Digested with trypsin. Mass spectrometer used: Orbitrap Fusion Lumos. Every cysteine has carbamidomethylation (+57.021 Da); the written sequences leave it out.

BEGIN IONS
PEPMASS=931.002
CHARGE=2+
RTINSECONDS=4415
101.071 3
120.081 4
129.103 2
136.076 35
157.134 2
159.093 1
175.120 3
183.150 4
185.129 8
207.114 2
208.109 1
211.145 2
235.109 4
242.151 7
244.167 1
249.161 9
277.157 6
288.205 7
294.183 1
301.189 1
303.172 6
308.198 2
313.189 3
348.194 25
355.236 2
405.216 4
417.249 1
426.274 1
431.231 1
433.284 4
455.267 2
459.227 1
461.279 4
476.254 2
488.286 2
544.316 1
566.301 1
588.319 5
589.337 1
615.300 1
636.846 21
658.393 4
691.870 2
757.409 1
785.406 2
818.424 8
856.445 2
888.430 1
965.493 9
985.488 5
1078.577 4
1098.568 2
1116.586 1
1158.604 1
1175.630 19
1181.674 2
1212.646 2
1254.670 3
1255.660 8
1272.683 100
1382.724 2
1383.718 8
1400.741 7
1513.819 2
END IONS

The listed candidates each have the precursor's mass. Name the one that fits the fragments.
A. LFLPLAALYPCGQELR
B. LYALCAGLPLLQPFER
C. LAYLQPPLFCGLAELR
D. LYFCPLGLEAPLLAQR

C: LAYLQPPLFCGLAELR. Ion matches (b and y): 3 for A, 7 for B, 18 for C and 3 for D.

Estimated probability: 99%
Annotated peaks: 101.07: imm(Q); 120.08: imm(F); 136.08: imm(Y); 157.13: a2; 175.12: y1; 183.15: int(PL-CO); 185.13: b2; 207.11: int(AY-CO); 211.15: int(PL); 235.11: int(AY); 242.15: int(LQ); 249.16: int(YL-CO); 277.16: int(YL); 288.21: y2; 308.20: int(PPL); 348.19: b3; 405.22: int(YLQ); 417.25: y3; 433.28: a4; 455.27: int(PPLF); 461.28: b4; 476.25: int(AYLQ); 488.29: y4; 588.32: y10^2+; 589.34: b5; 615.30: int(PPLFC); 636.85: y11^2+; 658.39: y6; 691.87: y12-H2O^2+; 818.42: y7; 965.49: y8; 1078.58: y9; 1158.60: y10-NH3; 1175.63: y10; 1254.67: y11-H2O; 1255.66: y11-NH3; 1272.68: y11; 1382.72: y12-H2O; 1383.72: y12-NH3; 1400.74: y12; 1513.82: y13